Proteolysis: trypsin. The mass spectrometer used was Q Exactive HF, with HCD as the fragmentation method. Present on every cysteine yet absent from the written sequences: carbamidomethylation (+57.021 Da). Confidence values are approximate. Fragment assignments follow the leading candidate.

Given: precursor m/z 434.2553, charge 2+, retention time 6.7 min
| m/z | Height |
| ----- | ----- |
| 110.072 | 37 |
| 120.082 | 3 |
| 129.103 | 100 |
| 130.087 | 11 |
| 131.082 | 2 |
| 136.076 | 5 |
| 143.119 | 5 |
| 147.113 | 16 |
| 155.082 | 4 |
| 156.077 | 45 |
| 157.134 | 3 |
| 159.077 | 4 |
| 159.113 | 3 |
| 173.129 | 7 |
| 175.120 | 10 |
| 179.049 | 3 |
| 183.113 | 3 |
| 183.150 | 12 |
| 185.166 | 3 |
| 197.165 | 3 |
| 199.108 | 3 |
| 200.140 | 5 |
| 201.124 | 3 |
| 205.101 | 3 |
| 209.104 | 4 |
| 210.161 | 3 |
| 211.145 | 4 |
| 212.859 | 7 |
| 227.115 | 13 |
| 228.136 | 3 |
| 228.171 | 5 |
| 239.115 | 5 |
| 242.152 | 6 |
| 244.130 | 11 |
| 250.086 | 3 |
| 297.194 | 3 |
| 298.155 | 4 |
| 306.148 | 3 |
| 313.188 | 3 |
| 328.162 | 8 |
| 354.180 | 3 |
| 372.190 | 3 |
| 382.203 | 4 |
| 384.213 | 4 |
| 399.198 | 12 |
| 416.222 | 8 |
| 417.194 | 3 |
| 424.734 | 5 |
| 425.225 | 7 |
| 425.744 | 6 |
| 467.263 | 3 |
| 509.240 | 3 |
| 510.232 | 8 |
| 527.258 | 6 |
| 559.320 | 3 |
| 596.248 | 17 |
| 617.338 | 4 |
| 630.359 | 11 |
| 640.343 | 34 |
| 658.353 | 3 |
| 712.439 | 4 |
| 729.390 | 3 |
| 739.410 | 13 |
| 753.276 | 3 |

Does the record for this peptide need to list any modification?
No, nothing to report.

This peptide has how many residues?
Number of residues: 8.

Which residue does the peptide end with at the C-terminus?
Histidine, symbol H.

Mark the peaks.
156.077 -> y1+ +H, 227.115 -> y2+ +A, 328.162 -> y3+ +T, 399.198 -> y4+ +A, 527.258 -> y5+ +Q, 640.343 -> y6+ +L, 739.410 -> y7+ +V, 228.171 -> b2+ +KV, 712.439 -> b7+, 209.104 -> y2-H2O+, 510.232 -> y5-NH3+, 210.161 -> b2-H2O+, 211.145 -> b2-NH3+, 425.744 -> precursor-NH3++, 244.130 -> internal-ATA, 313.188 -> internal-LQA, 372.190 -> internal-QATA, 110.072 -> H immonium

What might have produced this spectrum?
KVLQATAH (99%)

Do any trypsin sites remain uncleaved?
No cut occurred after K1, so the count is 1.

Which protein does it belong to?
N-acetyltaurine hydrolase (pter, Q0P3Z2), residues 182 to 189.

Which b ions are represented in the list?
b2 and b7.

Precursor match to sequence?
That is an error of -1.6 ppm, since the calculated m/z is 434.2560.